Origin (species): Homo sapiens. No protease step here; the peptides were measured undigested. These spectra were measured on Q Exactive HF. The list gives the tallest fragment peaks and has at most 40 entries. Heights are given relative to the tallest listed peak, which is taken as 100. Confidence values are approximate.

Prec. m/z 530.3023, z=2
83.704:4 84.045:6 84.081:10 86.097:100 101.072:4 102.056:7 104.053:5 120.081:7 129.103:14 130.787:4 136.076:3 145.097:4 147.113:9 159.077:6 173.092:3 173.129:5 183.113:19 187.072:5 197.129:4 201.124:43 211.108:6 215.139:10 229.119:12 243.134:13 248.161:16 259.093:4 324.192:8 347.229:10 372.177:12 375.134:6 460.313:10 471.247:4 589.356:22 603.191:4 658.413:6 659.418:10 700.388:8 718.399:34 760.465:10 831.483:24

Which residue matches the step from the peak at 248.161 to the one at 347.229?
They sit 99.068 apart, and that matches valine (V) (residue mass 99.068).

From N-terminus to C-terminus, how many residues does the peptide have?
Residues: 9.

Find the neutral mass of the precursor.
Result 1058.590 Da; calc: (m/z − 1.00728) × 2.

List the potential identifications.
{"EVLEEIVTK": "99%"}

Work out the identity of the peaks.
Imm-E-H2O 84.045
Imm-K-NH3 84.081
Imm-L/I 86.097
a1+ 102.056
y1-H2O+ 129.103
y1+ 147.113
a2+ 201.124
b2-H2O+ 211.108
int. LE-CO 215.139
b2+ 229.119
int. LE 243.134
y2+ 248.161
int. EE 259.093
b3-H2O+ 324.192
y3+ 347.229
int. LEE 372.177
y4+ 460.313
b4+ 471.247
y5+ 589.356
y6-H2O+ 700.388
y6+ 718.399
y7+ 831.483

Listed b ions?
b2 and b4.

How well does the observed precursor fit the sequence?
Calculated m/z: 530.3002; error: +3.9 ppm.